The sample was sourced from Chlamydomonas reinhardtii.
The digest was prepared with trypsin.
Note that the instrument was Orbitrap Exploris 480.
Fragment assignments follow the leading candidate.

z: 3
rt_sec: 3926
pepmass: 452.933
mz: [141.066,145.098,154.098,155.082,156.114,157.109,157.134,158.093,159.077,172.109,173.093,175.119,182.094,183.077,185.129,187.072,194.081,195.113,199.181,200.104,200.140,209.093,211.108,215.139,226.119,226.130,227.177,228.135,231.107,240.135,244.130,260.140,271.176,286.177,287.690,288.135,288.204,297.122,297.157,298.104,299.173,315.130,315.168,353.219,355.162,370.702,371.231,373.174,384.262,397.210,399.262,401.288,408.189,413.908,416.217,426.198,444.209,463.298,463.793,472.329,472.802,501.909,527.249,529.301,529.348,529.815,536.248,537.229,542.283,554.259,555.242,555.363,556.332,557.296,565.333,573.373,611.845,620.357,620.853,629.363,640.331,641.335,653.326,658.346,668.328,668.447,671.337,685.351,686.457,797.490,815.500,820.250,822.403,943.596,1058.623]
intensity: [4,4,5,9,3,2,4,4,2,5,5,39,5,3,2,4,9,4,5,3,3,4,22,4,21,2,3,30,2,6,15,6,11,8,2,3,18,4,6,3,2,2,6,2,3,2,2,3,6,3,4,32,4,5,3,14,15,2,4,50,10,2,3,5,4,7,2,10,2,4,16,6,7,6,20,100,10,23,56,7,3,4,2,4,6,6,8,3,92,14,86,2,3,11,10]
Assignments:
175.119 y1 +R
288.204 y2 +I
401.288 y3 +L
472.329 y4 +A
573.373 y5 +T
686.457 y6 +L
815.500 y7 +E
943.596 y8 +K
1058.623 y9 +D
529.815 y9^2+
565.333 y10^2+ +A
629.363 y11^2+ +Q
228.135 b2 +VQ
299.173 b3 +A
671.337 b6 +DKE
157.109 y1-H2O
158.093 y1-NH3
384.262 y3-NH3
555.363 y5-H2O
668.447 y6-H2O
797.490 y7-H2O
463.298 y8-H2O^2+
463.793 y8-NH3^2+
556.332 y10-H2O^2+
620.357 y11-H2O^2+
620.853 y11-NH3^2+
211.108 b2-NH3
653.326 b6-H2O
200.140 a2
271.176 a3
145.098 int. TA-CO
155.082 int. TA-H2O
157.134 int. AL-CO
159.077 int. AD-CO
172.109 int. QA-CO
173.093 int. TA
185.129 int. AL
187.072 int. AD
199.181 int. LI-CO
200.104 int. QA
215.139 int. LT
227.177 int. LI
244.130 int. DK
286.177 int. LTA
315.130 int. QAD
315.168 int. ADK
353.219 int. KEL-H2O
355.162 int. DKE-H2O
371.231 int. KEL
373.174 int. DKE
399.262 int. LTAL
444.209 int. ADKE
Assignment: VQADKELTALIR, 0.99
Formula: C59H105N17O19
Monoisotopic mass: 1355.7773 Da
Share of listed intensity explained: 78%
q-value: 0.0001